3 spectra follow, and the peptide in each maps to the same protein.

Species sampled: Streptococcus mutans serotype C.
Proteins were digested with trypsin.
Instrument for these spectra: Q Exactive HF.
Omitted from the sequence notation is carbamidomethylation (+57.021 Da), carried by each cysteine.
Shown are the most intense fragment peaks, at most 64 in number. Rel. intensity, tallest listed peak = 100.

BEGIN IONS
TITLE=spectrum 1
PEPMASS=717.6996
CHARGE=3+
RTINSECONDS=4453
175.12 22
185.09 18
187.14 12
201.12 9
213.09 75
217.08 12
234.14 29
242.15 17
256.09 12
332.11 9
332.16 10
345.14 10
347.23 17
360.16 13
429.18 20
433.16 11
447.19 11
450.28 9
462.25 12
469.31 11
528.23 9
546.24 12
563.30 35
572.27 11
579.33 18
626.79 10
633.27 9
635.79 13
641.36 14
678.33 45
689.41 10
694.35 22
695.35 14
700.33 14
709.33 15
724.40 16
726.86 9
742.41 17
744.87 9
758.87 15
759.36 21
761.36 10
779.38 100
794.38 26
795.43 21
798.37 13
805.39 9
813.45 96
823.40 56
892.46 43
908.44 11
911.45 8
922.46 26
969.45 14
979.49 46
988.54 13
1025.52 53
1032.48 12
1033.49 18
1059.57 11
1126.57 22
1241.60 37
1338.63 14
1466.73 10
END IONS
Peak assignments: 234.14: y2 | 347.23: y3 | 462.25: y4 | 563.30: y5 | 678.33: y6 | 779.38: y7 | 892.46: y8 | 979.49: y9 | 1126.57: y10 | 1241.60: y11 | 1338.63: y12 | 469.31: b4 | 641.36: b6 | 742.41: b7 | 813.45: b8 | 1025.52: b10 | 761.36: y7-H2O | 724.40: b7-H2O | 795.43: b8-H2O | 185.09: int PD-CO | 201.12: int SL | 213.09: int PD | 217.08: int DT | 242.15: int LQ | 332.11: int DTD | 345.14: int GDTA | 360.16: int PDF | 433.16: int TDTD | 447.19: int PDFS
Proposed peptide: KLQVGDTAPDFSLTDTDLSK
Probability: 0.99
Other possibilities: none close
Another precursor seems to contribute: VREM(ox)TLNDGHTFVALDQVEDEFKR/4 at m/z 717.10, with 175.12: y1 | 450.28: y3 | 579.33: y4 | 694.35: y5 | 823.40: y6 | 922.46: y7 | 1032.48: b9

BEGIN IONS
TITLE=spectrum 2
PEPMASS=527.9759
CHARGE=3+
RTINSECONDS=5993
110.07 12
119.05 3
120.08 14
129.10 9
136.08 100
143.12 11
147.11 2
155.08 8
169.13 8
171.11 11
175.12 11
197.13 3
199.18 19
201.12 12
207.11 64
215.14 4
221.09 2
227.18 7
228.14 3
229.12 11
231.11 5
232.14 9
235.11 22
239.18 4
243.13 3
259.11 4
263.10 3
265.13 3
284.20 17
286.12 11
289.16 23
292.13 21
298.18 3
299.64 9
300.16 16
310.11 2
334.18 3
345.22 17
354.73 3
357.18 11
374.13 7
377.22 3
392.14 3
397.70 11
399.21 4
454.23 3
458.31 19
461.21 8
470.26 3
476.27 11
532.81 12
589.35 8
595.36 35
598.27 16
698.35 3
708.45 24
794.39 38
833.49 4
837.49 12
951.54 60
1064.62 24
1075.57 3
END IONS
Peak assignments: 175.12: y1 | 232.14: y2 | 345.22: y3 | 458.31: y4 | 595.36: y5 | 298.18: y5++ | 708.45: y6 | 354.73: y6++ | 837.49: y7 | 951.54: y8 | 476.27: y8++ | 1064.62: y9 | 532.81: y9++ | 589.35: y10++ | 235.11: b2 | 292.13: b3 | 207.11: a2 | 143.12: int GL-CO | 171.11: int GL | 199.18: int LL-CO | 215.14: int EL-CO | 221.09: int YG | 227.18: int LL | 228.14: int IN | 243.13: int EL | 284.20: int GLL | 357.18: int INE | 470.26: int LINE | 110.07: Imm-H | 136.08: Imm-Y
Proposed peptide: AYGLLINELHLLGR
Probability: 0.99
Other possibilities: none close
Another precursor seems to contribute: IDAIPGMIEFDIPVHGDNR/4 at m/z 528.02, with 229.12: b2 | 289.16: y2 | 300.16: b3 | 461.21: y4 | 598.27: y5 | 794.39: y7

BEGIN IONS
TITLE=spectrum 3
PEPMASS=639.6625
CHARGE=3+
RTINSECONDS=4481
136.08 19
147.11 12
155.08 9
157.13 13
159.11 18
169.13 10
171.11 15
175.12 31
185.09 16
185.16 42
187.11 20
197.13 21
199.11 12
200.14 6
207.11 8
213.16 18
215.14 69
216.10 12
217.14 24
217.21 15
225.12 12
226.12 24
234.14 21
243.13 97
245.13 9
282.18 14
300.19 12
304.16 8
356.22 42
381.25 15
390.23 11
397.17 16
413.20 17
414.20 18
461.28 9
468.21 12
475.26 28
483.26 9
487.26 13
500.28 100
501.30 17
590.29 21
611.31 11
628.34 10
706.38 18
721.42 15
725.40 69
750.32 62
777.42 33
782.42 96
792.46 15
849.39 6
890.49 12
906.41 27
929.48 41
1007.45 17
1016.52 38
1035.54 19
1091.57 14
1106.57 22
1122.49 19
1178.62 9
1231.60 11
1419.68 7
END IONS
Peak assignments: 175.12: y1 | 475.26: y4 | 590.29: y5 | 750.32: y6 | 849.39: y7 | 906.41: y8 | 1007.45: y9 | 1122.49: y10 | 213.16: b2 | 300.19: b3 | 282.18: b3-H2O | 381.25: b4-H2O | 185.16: a2
Proposed peptide: VISVVPSIDTGVCDAQTR
Probability: 0.99
Other possibilities: none close
Another precursor seems to contribute: IEIMPTSQSFGPQPVER/3 at m/z 639.32, with 243.13: b2 | 304.16: y2 | 356.22: b3 | 487.26: b4 | 500.28: y4 | 628.34: y5 | 725.40: y6 | 782.42: y7 | 929.48: y8 | 1016.52: y9 | 1231.60: y11

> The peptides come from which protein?
Thiol peroxidase (tpx, Q8DUK3).

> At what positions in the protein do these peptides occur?
KLQVGDTAPDFSLTDTDLSK (15-34), VISVVPSIDTGVCDAQTR (46-63), AYGLLINELHLLGR (114-127).

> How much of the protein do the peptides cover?
covered=52; length=161 residues; coverage=32%